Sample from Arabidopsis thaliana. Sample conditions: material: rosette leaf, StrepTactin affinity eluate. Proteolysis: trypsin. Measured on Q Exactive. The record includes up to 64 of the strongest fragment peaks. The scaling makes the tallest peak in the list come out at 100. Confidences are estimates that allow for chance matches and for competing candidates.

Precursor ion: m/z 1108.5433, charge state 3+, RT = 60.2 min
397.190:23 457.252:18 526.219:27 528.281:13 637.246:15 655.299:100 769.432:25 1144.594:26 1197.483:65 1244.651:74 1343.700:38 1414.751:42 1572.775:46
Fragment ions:
* 457.252 = y4
* 528.281 = y5 +A
* 769.432 = y8 +LAG
* 1244.651 = y12
* 1343.700 = y13 +V
* 1414.751 = y14 +A
* 526.219 = b5
* 1197.483 = b11
* 637.246 = b6-H2O
Likeliest peptide: [Gln->pyro-Glu]-QIGDEEIDENALEQALSAAVTC[Carbamidomethyl]TILAGAGPQR
Match confidence: 0.90
Modified residues: cyclisation to pyroglutamate on the N-terminus and carbamidomethylation on C22
Formula: C139H227N39O53S
Cleavages seen: 8 of 31
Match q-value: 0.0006
Measured neutral mass: 3322.608 Da